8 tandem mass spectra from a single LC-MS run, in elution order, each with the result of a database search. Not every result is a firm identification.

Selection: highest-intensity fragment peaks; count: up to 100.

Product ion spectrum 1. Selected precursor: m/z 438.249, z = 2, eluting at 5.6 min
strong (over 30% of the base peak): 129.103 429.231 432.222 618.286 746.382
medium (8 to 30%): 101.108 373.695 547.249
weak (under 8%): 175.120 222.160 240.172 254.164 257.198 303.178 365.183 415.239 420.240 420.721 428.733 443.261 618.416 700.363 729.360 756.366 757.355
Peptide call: KKADEGAR isolated at M+1 (0.99)
Explained peaks: a1+ = 101.108; y1+ = 175.120; b2-NH3+ = 240.172; b2+ = 257.198; y3+ = 303.178; y7-NH3++ = 365.183; y7++ = 373.695; prec-H2O++ = 428.733; prec-NH3++ = 429.231; y4+ = 432.222; b4+ = 443.261; y5+ = 547.249; y6+ = 618.286; b7+ = 700.363; y7-NH3+ = 729.360; y7+ = 746.382

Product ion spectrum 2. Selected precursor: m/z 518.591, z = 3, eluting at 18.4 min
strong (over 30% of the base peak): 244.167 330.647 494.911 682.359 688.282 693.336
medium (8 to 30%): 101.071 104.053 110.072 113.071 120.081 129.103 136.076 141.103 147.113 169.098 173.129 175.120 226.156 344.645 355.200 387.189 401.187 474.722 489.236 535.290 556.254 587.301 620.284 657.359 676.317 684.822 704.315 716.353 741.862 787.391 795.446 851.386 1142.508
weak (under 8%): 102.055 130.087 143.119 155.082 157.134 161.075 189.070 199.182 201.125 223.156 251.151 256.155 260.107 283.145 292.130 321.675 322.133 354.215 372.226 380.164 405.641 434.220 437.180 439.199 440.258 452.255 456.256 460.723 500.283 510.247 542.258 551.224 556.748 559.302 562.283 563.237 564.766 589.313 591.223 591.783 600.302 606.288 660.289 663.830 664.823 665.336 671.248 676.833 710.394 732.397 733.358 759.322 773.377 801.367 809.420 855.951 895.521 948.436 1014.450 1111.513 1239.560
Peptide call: APGEH(+15.99)NHLFYQPK (0.35); or APGEHNH(+15.99)LFYQPK (0.35); or anything else (0.30)
Explained peaks (first sequence): Imm-Q = 101.071; Imm-E = 102.055; Imm-H = 110.072; Imm-F = 120.081; y1-H2O+ = 129.103; y1-NH3+ = 130.087; Imm-Y = 136.076; a2+ = 141.103; y1+ = 147.113; b2+ = 169.098; y2-H2O+ = 226.156; y2+ = 244.167; y3-H2O+ = 354.215; y3-NH3+ = 355.200; y3+ = 372.226; b7++ = 380.164; int PGEH(+15.99) = 437.180; int FYQ = 439.199; y12+++ = 494.911; y4+ = 535.290; int PGEH(+15.99)N = 551.224; y9++ = 600.302; y10++ = 664.823; y5-NH3+ = 665.336; y5+ = 682.359; y11-NH3++ = 684.822; int PGEH(+15.99)NH = 688.282; y11++ = 693.336; y12++ = 741.862; b7+ = 759.322; y6+ = 795.446

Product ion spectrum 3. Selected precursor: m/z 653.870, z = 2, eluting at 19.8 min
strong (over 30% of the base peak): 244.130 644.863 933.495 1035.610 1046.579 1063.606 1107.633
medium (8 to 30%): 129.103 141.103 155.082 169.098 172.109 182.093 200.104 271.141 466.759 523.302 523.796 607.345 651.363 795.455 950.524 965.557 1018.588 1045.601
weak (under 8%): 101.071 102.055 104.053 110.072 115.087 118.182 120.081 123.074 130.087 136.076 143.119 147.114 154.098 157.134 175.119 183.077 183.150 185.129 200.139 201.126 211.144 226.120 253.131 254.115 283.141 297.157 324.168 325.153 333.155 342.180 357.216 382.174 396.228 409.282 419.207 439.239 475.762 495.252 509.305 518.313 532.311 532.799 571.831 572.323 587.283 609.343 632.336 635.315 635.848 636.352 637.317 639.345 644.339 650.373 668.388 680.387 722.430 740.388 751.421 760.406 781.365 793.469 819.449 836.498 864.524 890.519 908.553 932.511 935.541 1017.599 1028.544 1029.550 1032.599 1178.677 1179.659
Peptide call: QAAAGLRPANLPAG (0.99)
Peptide ends: one end was not made by the enzyme
Explained peaks: a1+ = 101.071; int PA-CO = 141.103; int PA = 169.098; a2+ = 172.109; b2-H2O+ = 182.093; b2-NH3+ = 183.077; int LP-CO = 183.150; b2+ = 200.104; int LP = 211.144; y3-H2O+ = 226.120; y3+ = 244.130; b3-H2O+ = 253.131; b3-NH3+ = 254.115; b3+ = 271.141; int PAN = 283.141; b4-H2O+ = 324.168; b4-NH3+ = 325.153; b4+ = 342.180; y4+ = 357.216; b5-NH3+ = 382.174; int PANL = 396.228; b10-H2O++ = 466.759; b10++ = 475.762; b11-H2O++ = 523.302; b11-NH3++ = 523.796; b11++ = 532.311; b12-H2O++ = 571.831; b12-NH3++ = 572.323; b13-H2O++ = 607.345; y7+ = 639.345; prec-H2O++ = 644.863; b7-H2O+ = 650.373; b7-NH3+ = 651.363; b7+ = 668.388; y8+ = 795.455; b9-NH3+ = 819.449; b10-H2O+ = 932.511; b10-NH3+ = 933.495; b10+ = 950.524; y10+ = 965.557; a11+ = 1035.610; b11-H2O+ = 1045.601; b11-NH3+ = 1046.579; b11+ = 1063.606; y12+ = 1107.633; y13+ = 1178.677

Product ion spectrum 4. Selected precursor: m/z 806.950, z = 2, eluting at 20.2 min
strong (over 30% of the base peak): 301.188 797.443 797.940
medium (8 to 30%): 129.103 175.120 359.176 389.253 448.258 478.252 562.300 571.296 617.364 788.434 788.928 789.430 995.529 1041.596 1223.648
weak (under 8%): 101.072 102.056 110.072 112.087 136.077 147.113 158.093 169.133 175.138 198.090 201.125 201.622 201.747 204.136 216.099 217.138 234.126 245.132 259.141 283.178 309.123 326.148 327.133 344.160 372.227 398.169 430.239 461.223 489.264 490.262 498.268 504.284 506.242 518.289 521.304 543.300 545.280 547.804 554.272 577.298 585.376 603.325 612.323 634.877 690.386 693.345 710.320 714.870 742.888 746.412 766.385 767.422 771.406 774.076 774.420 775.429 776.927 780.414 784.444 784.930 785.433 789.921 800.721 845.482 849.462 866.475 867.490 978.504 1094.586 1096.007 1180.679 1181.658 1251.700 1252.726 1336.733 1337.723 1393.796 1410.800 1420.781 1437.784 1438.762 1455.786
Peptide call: QSQARPVVEVELTR isolated at M+1 (0.99)
Explained peaks: a1+ = 101.072; Imm-E = 102.056; Imm-R-NH3 = 112.087; y1-NH3+ = 158.093; y1+ = 175.120; b2-H2O+ = 198.090; b2+ = 216.099; y2-NH3+ = 259.141; b3-H2O+ = 326.148; b3-NH3+ = 327.133; b3+ = 344.160; y3-NH3+ = 372.227; y3+ = 389.253; b4-NH3+ = 398.169; b9-H2O++ = 489.264; b9++ = 498.268; y4+ = 518.289; y9++ = 521.304; a5+ = 543.300; b10++ = 547.804; b5-NH3+ = 554.272; b5+ = 571.296; b11-H2O++ = 603.325; b11++ = 612.323; y5+ = 617.364; y11++ = 634.877; y12-NH3++ = 690.386; y6+ = 746.412; b7+ = 767.422; prec-H2O++ = 797.443; prec-NH3++ = 797.940; y7+ = 845.482; b8-NH3+ = 849.462; b8+ = 866.475; b9-NH3+ = 978.504; b9+ = 995.529; y9+ = 1041.596; b10+ = 1094.586; y10-NH3+ = 1180.679; b11+ = 1223.648; y11-NH3+ = 1251.700; b12+ = 1336.733; b13+ = 1437.784

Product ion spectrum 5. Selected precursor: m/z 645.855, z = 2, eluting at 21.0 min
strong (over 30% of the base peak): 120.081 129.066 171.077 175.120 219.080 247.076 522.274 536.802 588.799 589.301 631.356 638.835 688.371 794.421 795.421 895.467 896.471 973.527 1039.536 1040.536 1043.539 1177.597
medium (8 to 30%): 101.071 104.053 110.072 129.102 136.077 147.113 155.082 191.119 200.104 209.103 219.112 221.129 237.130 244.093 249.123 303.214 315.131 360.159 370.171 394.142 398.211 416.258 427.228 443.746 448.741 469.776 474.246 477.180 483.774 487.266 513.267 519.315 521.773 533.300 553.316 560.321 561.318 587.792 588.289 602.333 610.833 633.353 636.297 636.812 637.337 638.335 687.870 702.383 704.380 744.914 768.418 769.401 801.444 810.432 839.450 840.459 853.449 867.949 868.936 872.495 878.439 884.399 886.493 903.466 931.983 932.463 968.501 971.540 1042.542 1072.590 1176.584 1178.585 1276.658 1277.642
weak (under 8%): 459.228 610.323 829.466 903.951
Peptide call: AFVSGGGLKPW(+15.99)R (0.65); or AFVSGGGLKP(+15.99)WR (0.10); or anything else (0.25)
Explained peaks (first sequence): Imm-F = 120.081; y1+ = 175.120; a2+ = 191.119; b2+ = 219.112; y8++ = 443.746; y3+ = 474.246; y9++ = 487.266; y10++ = 536.802; y4+ = 602.333; y11++ = 610.323; prec-NH3++ = 637.337; y7+ = 829.466; y8+ = 886.493; y9+ = 973.527; y10+ = 1072.590

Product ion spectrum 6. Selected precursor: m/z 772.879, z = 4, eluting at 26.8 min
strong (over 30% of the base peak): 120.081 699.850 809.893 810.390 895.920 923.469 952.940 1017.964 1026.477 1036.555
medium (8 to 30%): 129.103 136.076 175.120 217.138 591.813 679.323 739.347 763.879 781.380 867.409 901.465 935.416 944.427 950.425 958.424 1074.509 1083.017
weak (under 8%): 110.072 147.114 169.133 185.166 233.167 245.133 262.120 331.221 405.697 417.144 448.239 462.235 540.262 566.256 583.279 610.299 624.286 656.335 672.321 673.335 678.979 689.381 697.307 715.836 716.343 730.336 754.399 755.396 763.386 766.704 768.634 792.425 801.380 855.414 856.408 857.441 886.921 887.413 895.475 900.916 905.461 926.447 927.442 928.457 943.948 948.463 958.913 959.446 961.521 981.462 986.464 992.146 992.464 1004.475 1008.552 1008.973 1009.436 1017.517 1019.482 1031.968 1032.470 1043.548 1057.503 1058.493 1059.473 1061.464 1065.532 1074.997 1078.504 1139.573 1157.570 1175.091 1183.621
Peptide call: IMVEHEAIIFNGDGYSEAWHKEAERR isolated at M+1 (0.99)
Explained peaks: Imm-H = 110.072; Imm-F = 120.081; Imm-Y = 136.076; y1+ = 175.120; a2+ = 217.138; b2+ = 245.133; int FN = 262.120; y2+ = 331.221; b7++ = 405.697; b8++ = 462.235; y13+++ = 540.262; y9++ = 591.813; b5+ = 610.299; y10++ = 656.335; y11++ = 699.850; b6+ = 739.347; b14++ = 763.879; y12++ = 781.380; y13-NH3++ = 801.380; y13++ = 809.893; b7+ = 810.390; y14++ = 867.409; y15-H2O++ = 886.921; y15-NH3++ = 887.413; a8+ = 895.475; y15++ = 895.920; b8-H2O+ = 905.461; b8+ = 923.469; y16-H2O++ = 943.948; b17-H2O++ = 944.427; y24+++ = 948.463; y16++ = 952.940; y25+++ = 992.146; y17-NH3++ = 1017.964; y17++ = 1026.477; b9+ = 1036.555; y18-NH3++ = 1074.509; y18++ = 1083.017; y19++ = 1139.573; y20++ = 1175.091; b10+ = 1183.621

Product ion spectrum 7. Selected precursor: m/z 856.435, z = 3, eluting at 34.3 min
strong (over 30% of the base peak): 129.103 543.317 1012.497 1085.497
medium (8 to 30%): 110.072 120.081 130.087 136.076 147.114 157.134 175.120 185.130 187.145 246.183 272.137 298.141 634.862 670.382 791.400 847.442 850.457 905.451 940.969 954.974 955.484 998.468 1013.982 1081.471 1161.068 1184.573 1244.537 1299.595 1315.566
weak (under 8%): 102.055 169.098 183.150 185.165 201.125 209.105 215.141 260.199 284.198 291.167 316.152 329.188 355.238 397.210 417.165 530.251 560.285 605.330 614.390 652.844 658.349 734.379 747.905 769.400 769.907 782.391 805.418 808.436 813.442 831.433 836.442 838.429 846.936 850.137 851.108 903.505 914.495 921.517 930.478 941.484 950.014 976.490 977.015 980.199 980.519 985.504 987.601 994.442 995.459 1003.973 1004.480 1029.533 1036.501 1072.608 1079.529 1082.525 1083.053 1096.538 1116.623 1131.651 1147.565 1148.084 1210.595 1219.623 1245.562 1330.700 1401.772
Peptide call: RDGRPLEYIGFYNPMVDPAEVK isolated at M+1 (0.90)
Explained peaks: Imm-E = 102.055; Imm-F = 120.081; y1-H2O+ = 129.103; y1-NH3+ = 130.087; Imm-Y = 136.076; y1+ = 147.114; y2+ = 246.183; b2+ = 272.137; int PAE = 298.141; int PAEV = 397.210; y5+ = 543.317; b11++ = 652.844; y6+ = 658.349; b12++ = 734.379; b13-H2O++ = 782.391; b13++ = 791.400; b15++ = 905.451; b16++ = 954.974; b16++ isotope = 955.484; y9+ = 985.504; b17-NH3++ = 1003.973; b17-NH3++ isotope = 1004.480; b17++ = 1012.497; y10-NH3+ = 1082.525; b19++ = 1096.538; y20++ = 1148.084; b20++ = 1161.068; b21++ = 1210.595

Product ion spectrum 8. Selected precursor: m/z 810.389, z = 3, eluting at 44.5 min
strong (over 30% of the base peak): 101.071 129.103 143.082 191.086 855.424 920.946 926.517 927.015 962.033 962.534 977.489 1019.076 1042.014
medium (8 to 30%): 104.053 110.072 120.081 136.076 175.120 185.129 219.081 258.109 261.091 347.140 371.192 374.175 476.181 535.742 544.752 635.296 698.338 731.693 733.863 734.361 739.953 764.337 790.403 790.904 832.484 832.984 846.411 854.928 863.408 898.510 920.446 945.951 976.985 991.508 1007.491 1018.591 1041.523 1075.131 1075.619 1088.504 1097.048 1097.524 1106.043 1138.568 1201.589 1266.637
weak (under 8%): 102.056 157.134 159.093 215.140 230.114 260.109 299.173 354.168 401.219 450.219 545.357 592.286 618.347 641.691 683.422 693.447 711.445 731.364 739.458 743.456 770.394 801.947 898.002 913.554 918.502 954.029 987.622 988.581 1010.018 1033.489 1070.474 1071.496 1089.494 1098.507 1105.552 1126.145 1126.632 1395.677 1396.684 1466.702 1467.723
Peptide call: SMQELMELAEQFKVENASGMR isolated at M+1 (0.99)
Explained peaks: Imm-Q = 101.071; Imm-E = 102.056; Imm-M = 104.053; Imm-F = 120.081; y1+ = 175.120; a2+ = 191.086; b2+ = 219.081; b3+ = 347.140; int QEL = 371.192; int ELM = 374.175; y4+ = 450.219; b4+ = 476.181; y6+ = 635.296; y12++ = 698.338; y13++ = 733.863; y13++ isotope = 734.361; y7+ = 764.337; y14++ = 790.403; y14++ isotope = 790.904; y15-NH3++ = 846.411; y15++ = 854.928; y15++ isotope = 855.424; y8+ = 863.408; y16++ = 920.446; y16++ isotope = 920.946; b16-NH3++ = 945.951; y17++ = 976.985; y17++ isotope = 977.489; y9+ = 991.508; b9+ = 1033.489; y18++ = 1041.523; y19++ = 1105.552; y10+ = 1138.568; y11+ = 1266.637; y12+ = 1395.677; y12+ isotope = 1396.684; y13+ = 1466.702

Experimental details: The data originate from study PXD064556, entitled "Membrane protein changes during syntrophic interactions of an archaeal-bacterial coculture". Species in the dataset: Nitratidesulfovibrio vulgaris str. Hildenborough and Methanococcus maripaludis S2. The sample: material: whole cells; medium: CCMA medium, anaerobic, 37 °C; time: stationary phase. The peptides come from proteins digested with trypsin. Instrument and fragmentation method: Orbitrap Exploris 480, HCD.